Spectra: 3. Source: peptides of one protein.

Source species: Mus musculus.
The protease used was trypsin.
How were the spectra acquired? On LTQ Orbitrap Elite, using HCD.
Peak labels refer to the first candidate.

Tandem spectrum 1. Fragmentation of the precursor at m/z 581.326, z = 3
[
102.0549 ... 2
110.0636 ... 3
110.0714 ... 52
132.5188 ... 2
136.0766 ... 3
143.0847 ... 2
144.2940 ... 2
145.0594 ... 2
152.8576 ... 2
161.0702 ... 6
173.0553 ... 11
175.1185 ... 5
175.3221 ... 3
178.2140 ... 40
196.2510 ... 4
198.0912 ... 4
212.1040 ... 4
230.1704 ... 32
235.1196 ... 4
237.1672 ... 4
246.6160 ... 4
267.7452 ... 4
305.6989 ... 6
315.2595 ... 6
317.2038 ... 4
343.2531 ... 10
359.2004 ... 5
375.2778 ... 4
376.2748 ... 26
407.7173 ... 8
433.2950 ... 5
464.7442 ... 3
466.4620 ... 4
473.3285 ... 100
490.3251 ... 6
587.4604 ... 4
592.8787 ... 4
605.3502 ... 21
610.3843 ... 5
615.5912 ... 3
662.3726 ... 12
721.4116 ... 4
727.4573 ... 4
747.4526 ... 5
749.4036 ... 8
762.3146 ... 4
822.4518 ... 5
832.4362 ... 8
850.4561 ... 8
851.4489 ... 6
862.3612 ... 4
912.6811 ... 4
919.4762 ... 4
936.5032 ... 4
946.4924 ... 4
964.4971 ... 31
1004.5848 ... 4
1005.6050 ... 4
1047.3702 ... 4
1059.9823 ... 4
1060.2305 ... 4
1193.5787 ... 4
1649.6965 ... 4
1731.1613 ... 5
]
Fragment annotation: H immonium at 110.0714 | GS internal at 145.0594 | DG internal at 173.0553 | NP internal at 212.1040 | cleaved tag at 230.1704 | HP internal at 235.1196 | y(2)++ at 237.1672 | y(3)++ at 305.6989 | a(1) at 315.2595 | b(1) at 343.2531 | y(1) at 376.2748 | y(2) at 473.3285 | b(2) at 490.3251 | b(3) at 605.3502 | y(3) at 610.3843 | b(4) at 662.3726 | a(5) at 721.4116 | b(5) at 749.4036 | a(6) at 822.4518 | b(6)-H2O at 832.4362 | b(6) at 850.4561 | a(7) at 936.5032 | b(7)-H2O at 946.4924 | b(7) at 964.4971
Candidate: (tmt)-IFDGSTNPAHPK(tmt)
Confidence: 99%

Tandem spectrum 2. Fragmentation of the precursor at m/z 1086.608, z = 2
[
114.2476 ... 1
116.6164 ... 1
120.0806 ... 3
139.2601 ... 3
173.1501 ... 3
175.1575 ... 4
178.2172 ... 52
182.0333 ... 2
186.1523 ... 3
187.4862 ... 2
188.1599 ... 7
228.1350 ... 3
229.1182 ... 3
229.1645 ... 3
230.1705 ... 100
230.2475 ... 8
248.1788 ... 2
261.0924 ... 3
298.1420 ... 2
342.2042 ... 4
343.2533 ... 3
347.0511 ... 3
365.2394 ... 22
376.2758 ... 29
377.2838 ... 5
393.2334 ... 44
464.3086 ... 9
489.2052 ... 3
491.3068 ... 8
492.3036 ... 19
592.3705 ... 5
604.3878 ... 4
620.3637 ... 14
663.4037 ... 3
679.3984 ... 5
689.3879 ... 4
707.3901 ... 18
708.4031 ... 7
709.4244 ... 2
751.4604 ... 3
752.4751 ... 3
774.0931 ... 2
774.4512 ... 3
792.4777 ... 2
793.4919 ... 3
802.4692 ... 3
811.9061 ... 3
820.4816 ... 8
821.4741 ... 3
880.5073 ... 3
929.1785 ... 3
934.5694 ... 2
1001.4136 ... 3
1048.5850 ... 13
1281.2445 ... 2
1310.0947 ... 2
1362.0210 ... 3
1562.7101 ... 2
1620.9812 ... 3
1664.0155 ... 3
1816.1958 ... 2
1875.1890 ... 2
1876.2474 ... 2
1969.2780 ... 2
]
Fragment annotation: F immonium at 120.0806 | VQ internal at 228.1350 | LD internal at 229.1182 | cleaved tag at 230.1705 | ME internal at 261.0924 | LLD internal at 342.2042 | a(1) at 365.2394 | y(1) at 376.2758 | b(1) at 393.2334 | a(2) at 464.3086 | DIME internal at 489.2052 | y(2) at 491.3068 | b(2) at 492.3036 | a(3) at 592.3705 | y(3) at 604.3878 | b(3) at 620.3637 | a(4) at 679.3984 | b(4)-H2O at 689.3879 | b(4) at 707.3901 | y(4) at 751.4604 | b(5)-H2O at 802.4692 | b(5) at 820.4816 | y(5) at 880.5073 | b(7) at 1048.5850
Candidate: (tmt)-YVQSLLDIMEFLDK(tmt)
Confidence: 99%

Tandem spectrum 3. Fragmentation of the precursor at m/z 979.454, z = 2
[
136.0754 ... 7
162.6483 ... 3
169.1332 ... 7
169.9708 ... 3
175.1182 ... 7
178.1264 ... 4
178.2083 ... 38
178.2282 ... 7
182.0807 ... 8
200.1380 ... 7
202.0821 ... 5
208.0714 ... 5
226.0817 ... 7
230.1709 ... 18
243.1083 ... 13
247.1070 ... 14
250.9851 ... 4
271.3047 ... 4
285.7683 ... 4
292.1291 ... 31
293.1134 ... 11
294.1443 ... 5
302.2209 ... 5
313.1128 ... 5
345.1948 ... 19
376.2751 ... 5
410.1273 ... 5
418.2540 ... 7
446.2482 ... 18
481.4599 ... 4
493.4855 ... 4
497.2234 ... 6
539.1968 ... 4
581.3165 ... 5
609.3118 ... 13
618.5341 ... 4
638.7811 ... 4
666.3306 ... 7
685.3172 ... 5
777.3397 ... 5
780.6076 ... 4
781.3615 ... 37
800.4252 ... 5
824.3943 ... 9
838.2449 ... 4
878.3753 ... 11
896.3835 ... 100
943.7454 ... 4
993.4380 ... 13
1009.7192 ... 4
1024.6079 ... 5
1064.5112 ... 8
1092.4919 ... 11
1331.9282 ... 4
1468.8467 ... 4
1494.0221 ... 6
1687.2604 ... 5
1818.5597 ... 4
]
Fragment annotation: Y immonium at 136.0754 | y(1) at 182.0807 | SN internal at 202.0821 | cleaved tag at 230.1709 | NQ internal at 243.1083 | y(2)-H2O at 292.1291 | y(2)-NH3 at 293.1134 | b(1) at 345.1948 | a(2) at 418.2540 | b(2) at 446.2482 | a(3) at 581.3165 | b(3) at 609.3118 | b(4) at 666.3306 | b(5) at 781.3615 | b(6)-H2O at 878.3753 | b(6) at 896.3835 | b(7) at 993.4380 | a(8) at 1064.5112 | b(8) at 1092.4919
Candidate: (tmt)-DTYGDDPVSNQNIQY
Confidence: 99%

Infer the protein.
[Pyruvate dehydrogenase (acetyl-transferring)] kinase isozyme 2, mitochondrial (Pdk2, Q9JK42).

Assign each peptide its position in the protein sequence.
YVQSLLDIMEFLDK (88-101), DTYGDDPVSNQNIQY (139-153), IFDGSTNPAHPK (175-186).

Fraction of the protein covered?
41 of its 407 residues (10%).